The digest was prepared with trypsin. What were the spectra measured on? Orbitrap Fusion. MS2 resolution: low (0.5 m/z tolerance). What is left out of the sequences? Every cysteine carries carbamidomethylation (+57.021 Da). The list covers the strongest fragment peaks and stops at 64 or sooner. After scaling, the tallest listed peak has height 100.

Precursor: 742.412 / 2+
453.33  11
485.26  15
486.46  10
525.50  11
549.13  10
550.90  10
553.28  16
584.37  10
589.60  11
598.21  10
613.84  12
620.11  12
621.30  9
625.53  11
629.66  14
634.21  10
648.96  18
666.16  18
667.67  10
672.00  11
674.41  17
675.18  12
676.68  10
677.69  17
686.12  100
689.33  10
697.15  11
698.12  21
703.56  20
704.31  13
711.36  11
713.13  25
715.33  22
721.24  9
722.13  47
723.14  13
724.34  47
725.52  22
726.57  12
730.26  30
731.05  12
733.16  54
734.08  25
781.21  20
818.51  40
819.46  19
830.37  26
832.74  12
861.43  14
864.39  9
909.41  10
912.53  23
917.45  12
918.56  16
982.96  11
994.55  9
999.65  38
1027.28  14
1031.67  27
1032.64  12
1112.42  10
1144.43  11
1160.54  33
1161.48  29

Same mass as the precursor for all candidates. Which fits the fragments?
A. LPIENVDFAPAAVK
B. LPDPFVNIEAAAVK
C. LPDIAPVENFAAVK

Best fit: A

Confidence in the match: almost certain
Annotated peaks:
485.26  y5
703.56  y7
818.51  y8
917.45  y9
1031.67  y10
1160.54  y11
686.12  y13²⁺
453.33  b4
999.65  b9
733.16  precursor-H2O²⁺
819.46  y8 isotope
1032.64  y10 isotope
1161.48  y11 isotope